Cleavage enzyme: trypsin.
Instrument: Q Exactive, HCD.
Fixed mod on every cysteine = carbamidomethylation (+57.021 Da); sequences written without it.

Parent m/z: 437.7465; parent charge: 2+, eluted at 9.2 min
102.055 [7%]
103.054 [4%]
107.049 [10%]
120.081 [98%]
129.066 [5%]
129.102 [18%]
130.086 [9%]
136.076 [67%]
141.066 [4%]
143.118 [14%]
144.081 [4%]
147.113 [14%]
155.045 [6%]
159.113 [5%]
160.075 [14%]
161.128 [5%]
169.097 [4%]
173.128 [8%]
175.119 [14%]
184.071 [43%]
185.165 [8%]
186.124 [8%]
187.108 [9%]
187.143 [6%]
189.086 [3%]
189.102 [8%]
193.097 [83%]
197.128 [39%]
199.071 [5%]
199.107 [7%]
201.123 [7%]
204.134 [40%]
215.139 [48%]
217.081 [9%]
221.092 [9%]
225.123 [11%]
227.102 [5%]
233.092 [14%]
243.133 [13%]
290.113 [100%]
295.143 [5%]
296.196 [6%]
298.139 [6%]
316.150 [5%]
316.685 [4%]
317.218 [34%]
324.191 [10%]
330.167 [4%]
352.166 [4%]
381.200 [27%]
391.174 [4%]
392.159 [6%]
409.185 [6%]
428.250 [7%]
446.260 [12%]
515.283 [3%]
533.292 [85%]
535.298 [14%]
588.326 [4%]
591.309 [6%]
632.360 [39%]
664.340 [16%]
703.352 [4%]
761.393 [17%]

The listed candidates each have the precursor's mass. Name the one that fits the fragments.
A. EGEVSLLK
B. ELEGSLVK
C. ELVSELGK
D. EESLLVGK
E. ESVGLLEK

Candidate C. Counting the matched b and y ions gives 1 for A, 4 for B, 8 for C, 2 for D and 3 for E.

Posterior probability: 99%
Ion assignments: y1 (147.113); y2 (204.134); y3 (317.218); y4 (446.260); y5 (533.292); y6 (632.360); y6(2+) (316.685); b2 (243.133); y1-H2O (129.102); y1-NH3 (130.086); y2-H2O (186.124); y2-NH3 (187.108); y4-H2O (428.250); y5-H2O (515.283); b2-H2O (225.123); b3-H2O (324.191); a1 (102.055); a2 (215.139); internal-VSE-H2O (298.139); internal-VSE (316.150); internal-SEL (330.167)